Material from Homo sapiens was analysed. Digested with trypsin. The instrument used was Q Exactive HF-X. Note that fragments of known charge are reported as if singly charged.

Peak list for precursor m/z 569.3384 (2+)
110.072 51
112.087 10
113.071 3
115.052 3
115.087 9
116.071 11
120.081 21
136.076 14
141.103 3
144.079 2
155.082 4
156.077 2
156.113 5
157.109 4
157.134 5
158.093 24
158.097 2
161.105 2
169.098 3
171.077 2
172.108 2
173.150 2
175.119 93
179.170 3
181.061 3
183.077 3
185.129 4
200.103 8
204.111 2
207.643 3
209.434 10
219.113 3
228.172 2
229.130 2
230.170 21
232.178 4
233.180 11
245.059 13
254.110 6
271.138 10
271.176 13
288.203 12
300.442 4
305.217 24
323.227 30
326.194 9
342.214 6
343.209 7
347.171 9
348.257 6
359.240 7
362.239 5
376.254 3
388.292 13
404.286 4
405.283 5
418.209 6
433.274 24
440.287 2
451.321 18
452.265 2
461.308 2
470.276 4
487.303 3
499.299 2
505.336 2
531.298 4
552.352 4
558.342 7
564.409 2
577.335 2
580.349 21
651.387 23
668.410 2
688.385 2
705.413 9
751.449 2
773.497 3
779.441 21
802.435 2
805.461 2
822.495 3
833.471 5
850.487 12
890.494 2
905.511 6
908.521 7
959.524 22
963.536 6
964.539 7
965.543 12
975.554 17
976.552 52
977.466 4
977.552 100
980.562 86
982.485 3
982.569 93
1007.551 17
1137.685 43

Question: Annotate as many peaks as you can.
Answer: 175.12: y1, 288.20: y2, 359.24: y3, 487.30: y4, 558.34: y5, 705.41: y6, 433.27: b1, 580.35: b2, 651.39: b3, 779.44: b4, 850.49: b5, 157.11: y1-18, 158.09: y1-17, 271.18: y2-17, 342.21: y3-17, 470.28: y4-17, 688.39: y6-17, 833.47: b5-17, 405.28: a1, 552.35: a2, 751.45: a4, 1137.69: parent, 347.17: int. FAQ, 418.21: int. FAQA, 112.09: Imm-R-17, 120.08: Imm-F, 305.22: tag ion

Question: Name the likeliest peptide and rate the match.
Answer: [+304.2071]-QFAQALR - near certain

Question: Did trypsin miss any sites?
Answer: There are none.